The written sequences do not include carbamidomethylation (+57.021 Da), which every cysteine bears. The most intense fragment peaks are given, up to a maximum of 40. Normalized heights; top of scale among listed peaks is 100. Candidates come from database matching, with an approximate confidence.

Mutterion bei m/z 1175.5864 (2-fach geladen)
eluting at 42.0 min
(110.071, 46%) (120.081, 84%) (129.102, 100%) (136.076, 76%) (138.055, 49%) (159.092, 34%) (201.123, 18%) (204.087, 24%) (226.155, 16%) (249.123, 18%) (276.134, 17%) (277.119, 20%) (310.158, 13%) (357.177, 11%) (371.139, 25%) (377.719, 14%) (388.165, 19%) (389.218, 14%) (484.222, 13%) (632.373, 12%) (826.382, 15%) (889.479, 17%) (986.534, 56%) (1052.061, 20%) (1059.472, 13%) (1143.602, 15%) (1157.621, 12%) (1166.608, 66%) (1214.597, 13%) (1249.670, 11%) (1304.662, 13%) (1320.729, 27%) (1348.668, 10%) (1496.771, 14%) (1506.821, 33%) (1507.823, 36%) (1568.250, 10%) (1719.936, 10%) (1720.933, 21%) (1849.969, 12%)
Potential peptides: {"QMQLEN[+0.9840]VSVALEFLDRESIK": "about even", "QMQLENVSVALEFLDRESIK via the M+1 peak": "less likely"}
A deamidated peptide is hard to tell from a heavier isotope of the unmodified one.
Neutral mass: 2349.158 Da
Peaks accounted for for the leading candidate:
m/z 120.081: imm. F
m/z 129.102: y1-H2O
m/z 371.139: b3-NH3
m/z 388.165: b3
m/z 484.222: b4-NH3
m/z 632.373: y5
m/z 826.382: b7-H2O
m/z 1166.608: precursor-H2O++
m/z 1214.597: b11
m/z 1249.670: y10
m/z 1320.729: y11
m/z 1506.821: y13
m/z 1507.823: y13 isotope
m/z 1720.933: y15
m/z 1849.969: y16

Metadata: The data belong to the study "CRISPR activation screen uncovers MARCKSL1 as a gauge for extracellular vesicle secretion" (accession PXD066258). Taxonomy: Homo sapiens. The protein sample was treated with trypsin for digestion. Peptide fragmentation: HCD.